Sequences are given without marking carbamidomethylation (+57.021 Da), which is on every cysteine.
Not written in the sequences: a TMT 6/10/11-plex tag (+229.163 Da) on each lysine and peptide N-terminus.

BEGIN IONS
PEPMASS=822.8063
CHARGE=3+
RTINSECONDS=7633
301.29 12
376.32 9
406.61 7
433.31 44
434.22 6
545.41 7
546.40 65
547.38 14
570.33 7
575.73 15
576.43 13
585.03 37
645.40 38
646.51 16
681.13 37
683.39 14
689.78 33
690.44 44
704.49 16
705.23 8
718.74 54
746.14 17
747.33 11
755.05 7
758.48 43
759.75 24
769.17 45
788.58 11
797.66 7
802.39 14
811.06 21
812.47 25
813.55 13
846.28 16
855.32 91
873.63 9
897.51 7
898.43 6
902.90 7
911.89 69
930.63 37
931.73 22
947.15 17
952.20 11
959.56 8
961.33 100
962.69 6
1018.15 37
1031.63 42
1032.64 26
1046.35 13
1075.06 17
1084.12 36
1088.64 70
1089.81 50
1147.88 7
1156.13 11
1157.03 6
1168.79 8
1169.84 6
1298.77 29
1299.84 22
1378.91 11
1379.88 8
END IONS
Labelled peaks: y1 +K = 376.32, y2 +G = 433.31, y3 +I = 546.40, y4 +V = 645.40, y5 +L = 758.48, y6 +D = 873.63, y7 +G = 930.63, y8 +T = 1031.63, y9 +H = 1168.79, y9++ = 585.03, y11 +PL = 1378.91, y11++ = 689.78, b1 +A = 301.29, b4 +PAT = 570.33, b5 +I = 683.39, b6 +E = 812.47, b7 +F = 959.56, b8 +E = 1088.64, b10 +PL = 1298.77, b11++ +H = 718.74, b12++ +T = 769.17, b13++ +G = 797.66, b14++ +D = 855.32, b15++ +L = 911.89, b16++ +V = 961.33, b18++ +IG = 1046.35, b13-H2O++ = 788.58, b16-H2O++ = 952.20, y2 iso1 = 434.22, y3 iso1 = 547.38, y4 iso1 = 646.51, b6 iso1 = 813.55, y7 iso1 = 931.73, y8 iso1 = 1032.64, b8 iso1 = 1089.81, y9 iso1 = 1169.84, b10 iso1 = 1299.84, y11 iso1 = 1379.88
Top candidate: APATIEFEPLHTGDLVIGK
Estimated confidence: 0.99
Modified residues: only the fixed ones
Formula: C108[13C]8H186N24[15N]2O32
Calculated monoisotopic mass: 2465.3936 Da
Precursor error: +1.4 ppm

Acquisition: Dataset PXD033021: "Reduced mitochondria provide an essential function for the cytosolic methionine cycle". The sample comes from Paratrimastix pyriformis. The sample: material: cells; tmt channels: differential centrifugation subcellular fractions (LOPIT). The enzyme used for digestion was trypsin. Instrument: Orbitrap Fusion, CID. Expect fragment mass errors of up to 0.5 m/z.